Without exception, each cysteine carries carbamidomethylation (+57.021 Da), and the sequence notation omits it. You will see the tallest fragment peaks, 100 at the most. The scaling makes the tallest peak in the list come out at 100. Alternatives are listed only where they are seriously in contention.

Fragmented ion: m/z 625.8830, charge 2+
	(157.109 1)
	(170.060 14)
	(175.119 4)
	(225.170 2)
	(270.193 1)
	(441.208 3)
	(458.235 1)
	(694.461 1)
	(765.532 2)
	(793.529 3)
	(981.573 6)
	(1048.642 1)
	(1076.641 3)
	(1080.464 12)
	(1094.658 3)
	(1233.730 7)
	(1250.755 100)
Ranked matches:
1) RLPLTLVPGER 99%
PTMs: none
Formula: C56H99N17O15
Theoretical neutral mass: 1249.7507 Da
Precursor error: +0.6 ppm
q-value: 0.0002
Matched peaks: 1250.755 (parent); 981.573 (y9); 175.119 (y1); 441.208 (y4-17); 793.529 (b7); 1094.658 (y10); 1076.641 (b10); 765.532 (a7); 458.235 (y4); 270.193 (b2); 157.109 (y1-18); 694.461 (b6)

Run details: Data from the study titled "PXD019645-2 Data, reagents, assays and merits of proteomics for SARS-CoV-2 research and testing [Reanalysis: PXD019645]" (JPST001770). The protease here was trypsin. Measured on Orbitrap Fusion Lumos.